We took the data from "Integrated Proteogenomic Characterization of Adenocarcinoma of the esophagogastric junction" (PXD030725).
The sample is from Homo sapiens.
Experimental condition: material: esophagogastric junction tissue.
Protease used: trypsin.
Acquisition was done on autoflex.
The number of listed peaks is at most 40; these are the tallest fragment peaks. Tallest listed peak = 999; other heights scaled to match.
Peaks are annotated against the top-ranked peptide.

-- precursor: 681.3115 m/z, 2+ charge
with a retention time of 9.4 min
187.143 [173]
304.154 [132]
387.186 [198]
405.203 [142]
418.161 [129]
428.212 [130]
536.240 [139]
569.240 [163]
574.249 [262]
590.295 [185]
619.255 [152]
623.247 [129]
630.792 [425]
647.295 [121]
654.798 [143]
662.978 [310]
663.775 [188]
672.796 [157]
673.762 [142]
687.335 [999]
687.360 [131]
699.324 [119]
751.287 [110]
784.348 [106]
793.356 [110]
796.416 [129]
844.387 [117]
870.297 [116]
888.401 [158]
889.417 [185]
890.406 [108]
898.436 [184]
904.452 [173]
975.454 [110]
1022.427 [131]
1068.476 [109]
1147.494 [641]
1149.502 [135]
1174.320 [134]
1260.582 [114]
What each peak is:
ion	m/z
y3 +TER	405.203
y5 +GQ	590.295
y6 +P	687.335
y8 +SN	888.401
y9 +S	975.454
y11 +GD	1147.494
y11++	574.249
y12 +L	1260.582
y12++	630.792
b4	387.186
y7-NH3	784.348
a2	187.143
precursor-NH3++	672.796
Matches:
1) TLGDSSNPGQTER (confidence 99%)
Modified residues: none
Chemical formula: C53H88N18O24
Calculated mass: 1360.6219 Da
Mass error: -9.9 ppm
Intensity explained: 49%
Peptide ends: one end was not made by the enzyme
Order taken from the database: G3-D4, S6-N7, G9-Q10, T11-R13